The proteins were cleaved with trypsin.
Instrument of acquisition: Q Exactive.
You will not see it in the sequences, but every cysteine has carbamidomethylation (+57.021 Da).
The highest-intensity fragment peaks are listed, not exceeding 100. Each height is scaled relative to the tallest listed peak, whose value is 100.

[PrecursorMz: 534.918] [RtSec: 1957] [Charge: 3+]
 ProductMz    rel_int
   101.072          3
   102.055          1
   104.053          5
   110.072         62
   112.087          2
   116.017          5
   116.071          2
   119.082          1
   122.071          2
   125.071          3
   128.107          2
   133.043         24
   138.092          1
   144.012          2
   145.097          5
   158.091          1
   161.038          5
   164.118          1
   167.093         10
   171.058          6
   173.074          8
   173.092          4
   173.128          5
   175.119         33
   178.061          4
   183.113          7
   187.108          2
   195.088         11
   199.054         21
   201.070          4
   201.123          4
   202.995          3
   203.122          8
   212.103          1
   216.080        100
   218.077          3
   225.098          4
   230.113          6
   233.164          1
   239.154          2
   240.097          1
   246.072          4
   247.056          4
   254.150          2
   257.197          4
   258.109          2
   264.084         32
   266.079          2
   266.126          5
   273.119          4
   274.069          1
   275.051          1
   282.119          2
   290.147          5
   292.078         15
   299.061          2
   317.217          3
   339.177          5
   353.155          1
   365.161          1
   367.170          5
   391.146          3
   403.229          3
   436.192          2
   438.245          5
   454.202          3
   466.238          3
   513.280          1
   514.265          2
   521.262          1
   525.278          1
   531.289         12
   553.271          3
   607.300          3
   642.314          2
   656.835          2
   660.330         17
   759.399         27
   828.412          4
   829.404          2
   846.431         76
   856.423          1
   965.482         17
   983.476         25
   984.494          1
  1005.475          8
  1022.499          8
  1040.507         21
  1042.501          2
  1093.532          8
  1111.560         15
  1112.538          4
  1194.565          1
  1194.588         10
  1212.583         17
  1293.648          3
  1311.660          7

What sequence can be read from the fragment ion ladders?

The precursor appears at m/z 534.918 with charge 3+; its neutral mass is 1601.732 Da.

Reading the y ions from the C-terminus, with water plus a proton (19.018) as the start:
y1 175.119: +156.101 = R
y2 290.147: +115.028 = D
y3 403.229: +113.082 = L/I
y4 531.289: +128.060 = Q
y5 660.330: +129.041 = E
y6 759.399: +99.069 = V
y7 846.431: +87.032 = S
y8 983.476: +137.045 = H
y9 1040.507: +57.031 = G
y10 1111.560: +71.053 = A
y12 1311.660: +200.100 = a gap, perhaps L/I + S, or T + V
MH+ - last y ion: 291.08 = a gap, perhaps C(+57.02) + M

b series, reading in from the N-terminus, initial value a proton (1.007):
b2 292.078: +291.071 = a gap, perhaps C(+57.02) + M
b3 391.146: +99.068 = V

From b 391.146, y 1111.560 and the neutral mass: 101.04 = T

Partial sequence: (291.071 Da)VTAGHSVEQLDR. L stands for leucine or isoleucine, which have the same mass.

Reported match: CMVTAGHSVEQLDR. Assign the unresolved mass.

C(+57.02)M accounts for the 291.071 gap (calc. 291.071).
Calculated mass 1601.729 Da; observed 1601.732 Da.

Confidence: confident, 99%
Peak annotations: 846.43 (y7) | 110.07 (immonium H) | 175.12 (y1) | 264.08 (a2) | 759.40 (y6) | 983.48 (y8) | 133.04 (a1) | 1040.51 (y9) | 660.33 (y5) | 1212.58 (y11) | 965.48 (y8-H2O) | 1111.56 (y10) | 292.08 (b2) | 531.29 (y4) | 195.09 (int. GH) | 1194.59 (y11-H2O) | 167.09 (int. GH-CO) | 1093.53 (y10-H2O) | 1022.50 (y9-H2O) | 183.11 (int. VT-H2O) | 1311.66 (y12) | 230.11 (int. TAG) | 145.10 (int. TA-CO) | 104.05 (immonium M) | 290.15 (y2) | 173.13 (int. VT-CO) | 367.17 (int. TAGH) | 266.13 (int. AGH) | 225.10 (int. HS) | 201.12 (int. VT) | 273.12 (y2-NH3) | 173.09 (int. TA) | 828.41 (y7-H2O) | 101.07 (immonium Q) | 403.23 (y3) | 1293.65 (y12-H2O) | 391.15 (b3) | 514.27 (y4-NH3) | 258.11 (int. EQ) | 112.09 (immonium R-NH3) | 282.12 (int. GHS) | 829.40 (y7-NH3) | 642.31 (y5-H2O) | 187.11 (int. SV) | 158.09 (y1-NH3) | 102.06 (immonium E) | 513.28 (y4-H2O) | 353.16 (int. AGHS) | 274.07 (b2-H2O) | 240.10 (int. EQ-H2O) | 212.10 (int. TAG-H2O)